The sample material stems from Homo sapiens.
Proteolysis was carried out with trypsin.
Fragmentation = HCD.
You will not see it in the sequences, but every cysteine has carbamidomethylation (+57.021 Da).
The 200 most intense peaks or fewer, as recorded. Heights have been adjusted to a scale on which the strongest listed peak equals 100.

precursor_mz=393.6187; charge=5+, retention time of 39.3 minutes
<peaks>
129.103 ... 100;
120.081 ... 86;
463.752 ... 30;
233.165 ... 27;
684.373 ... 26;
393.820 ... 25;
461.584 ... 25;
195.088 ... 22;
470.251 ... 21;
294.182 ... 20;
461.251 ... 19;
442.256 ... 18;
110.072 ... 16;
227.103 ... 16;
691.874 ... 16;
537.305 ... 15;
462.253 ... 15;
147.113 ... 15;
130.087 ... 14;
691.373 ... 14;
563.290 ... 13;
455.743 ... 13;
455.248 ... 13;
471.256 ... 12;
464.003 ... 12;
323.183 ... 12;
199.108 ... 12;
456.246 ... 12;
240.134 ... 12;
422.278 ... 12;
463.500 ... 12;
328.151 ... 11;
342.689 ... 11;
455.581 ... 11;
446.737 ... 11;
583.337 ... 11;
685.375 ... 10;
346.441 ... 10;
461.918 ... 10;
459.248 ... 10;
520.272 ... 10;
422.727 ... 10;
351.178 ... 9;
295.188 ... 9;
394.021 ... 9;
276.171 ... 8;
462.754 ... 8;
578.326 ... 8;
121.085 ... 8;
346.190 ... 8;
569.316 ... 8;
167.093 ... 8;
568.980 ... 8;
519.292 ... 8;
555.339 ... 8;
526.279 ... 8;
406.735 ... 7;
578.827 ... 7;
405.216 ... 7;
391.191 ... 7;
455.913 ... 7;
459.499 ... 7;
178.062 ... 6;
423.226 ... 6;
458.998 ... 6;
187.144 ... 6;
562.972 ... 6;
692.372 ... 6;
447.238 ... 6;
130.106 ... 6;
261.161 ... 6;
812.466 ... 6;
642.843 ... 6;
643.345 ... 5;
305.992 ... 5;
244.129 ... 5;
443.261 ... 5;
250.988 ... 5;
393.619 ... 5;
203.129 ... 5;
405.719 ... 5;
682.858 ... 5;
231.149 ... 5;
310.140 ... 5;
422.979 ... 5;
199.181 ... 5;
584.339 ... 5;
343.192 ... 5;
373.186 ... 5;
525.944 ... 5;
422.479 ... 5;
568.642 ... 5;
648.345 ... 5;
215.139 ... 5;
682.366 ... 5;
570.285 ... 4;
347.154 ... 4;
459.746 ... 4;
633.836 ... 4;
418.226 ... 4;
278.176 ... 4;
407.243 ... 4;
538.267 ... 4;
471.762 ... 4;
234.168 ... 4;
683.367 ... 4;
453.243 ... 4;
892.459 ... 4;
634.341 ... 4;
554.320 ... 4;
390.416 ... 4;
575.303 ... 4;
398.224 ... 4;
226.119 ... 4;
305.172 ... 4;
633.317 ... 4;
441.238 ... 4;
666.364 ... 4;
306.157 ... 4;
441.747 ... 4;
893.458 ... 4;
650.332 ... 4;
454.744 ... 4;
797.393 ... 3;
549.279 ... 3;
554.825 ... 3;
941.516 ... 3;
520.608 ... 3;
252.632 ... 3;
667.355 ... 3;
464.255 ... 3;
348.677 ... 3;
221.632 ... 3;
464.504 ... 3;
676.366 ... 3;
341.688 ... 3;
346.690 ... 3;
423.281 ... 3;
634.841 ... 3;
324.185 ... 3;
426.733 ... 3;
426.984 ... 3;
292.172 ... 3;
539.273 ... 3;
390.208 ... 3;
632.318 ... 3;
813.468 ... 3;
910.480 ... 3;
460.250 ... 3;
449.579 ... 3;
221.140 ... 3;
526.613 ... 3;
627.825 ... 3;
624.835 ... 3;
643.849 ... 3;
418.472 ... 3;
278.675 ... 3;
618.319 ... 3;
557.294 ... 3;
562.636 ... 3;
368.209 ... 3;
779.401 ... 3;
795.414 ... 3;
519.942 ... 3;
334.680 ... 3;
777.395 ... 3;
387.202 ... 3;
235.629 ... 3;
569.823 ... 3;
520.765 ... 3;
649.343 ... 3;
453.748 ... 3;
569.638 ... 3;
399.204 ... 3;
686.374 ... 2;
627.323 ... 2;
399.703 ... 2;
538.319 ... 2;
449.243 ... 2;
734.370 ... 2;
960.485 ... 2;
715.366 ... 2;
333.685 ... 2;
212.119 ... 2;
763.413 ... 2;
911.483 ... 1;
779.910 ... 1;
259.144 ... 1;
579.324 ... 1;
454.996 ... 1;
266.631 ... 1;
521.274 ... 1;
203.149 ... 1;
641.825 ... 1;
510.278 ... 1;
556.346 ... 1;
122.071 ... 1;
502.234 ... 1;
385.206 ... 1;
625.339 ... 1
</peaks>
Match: LFKGHPETLEKFDKFK
Estimated confidence: 0.99
Competing matches: none in contention
Modified residues: none
Elemental formula: C94H142N22O24
Calculated monoisotopic mass: 1963.0567 Da
Measured neutral mass: 1963.057 Da
Fragment ions:
110.072	imm H
120.081	imm F
121.085	imm F+i
129.103	y1-H2O
130.087	y1-NH3
130.106	y1-H2O+i
147.113	y1
167.093	internal-GH-CO
187.144	internal-TL-CO
195.088	internal-GH
199.108	internal-PE-CO
203.129	y3-NH3^2
215.139	internal-TL
227.103	internal-PE
233.165	a2
234.168	a2+i
244.129	internal-DK
261.161	b2
276.171	y2-H2O
292.172	b5^2
294.182	y2
295.188	y2+i
310.140	internal-PET-H2O
323.183	internal-KGH
324.185	internal-KGH+i
328.151	internal-PET
333.685	y5-H2O^2
342.689	y5^2
343.192	y5^2+i
393.619	precursor^5
398.224	y6-NH3^2
405.216	b7^2
405.719	b7^2+i
406.735	y6^2
422.278	y3
441.238	internal-PETL
446.737	b8-H2O^2
447.238	b8-H2O^2+i
455.743	b8^2
456.246	b8^2+i
461.251	y11^3
461.584	y11^3+i
461.918	y11^3+2i
462.253	y11^3+3i
470.251	internal-FKGH
471.256	internal-FKGH+i
519.292	y4-H2O
520.272	y4-NH3
521.274	y4-NH3+i
525.944	y13^3
526.279	y13^3+i
526.613	y13^3+2i
537.305	y4
538.267	internal-FDKF
539.273	internal-FDKF+i
555.339	a5
556.346	a5+i
568.642	y14^3
568.980	y14^3+i
569.316	y14^3+2i
578.326	y9^2
578.827	y9^2+i
579.324	y9^2+2i
583.337	b5
584.339	b5+i
633.836	y10-H2O^2
634.341	y10-H2O^2+i
634.841	y10-H2O^2+2i
642.843	y10^2
643.345	y10^2+i
643.849	y10^2+2i
666.364	y5-H2O
682.366	y11-H2O^2
682.858	y11-NH3^2
684.373	y5
685.375	y5+i
686.374	y5+2i
691.373	y11^2
691.874	y11^2+i
692.372	y11^2+2i
779.401	y13-H2O^2
779.910	y13-H2O^2+i
812.466	y6
813.468	y6+i
892.459	b8-H2O
893.458	b8-H2O+i
910.480	b8
911.483	b8+i
941.516	y7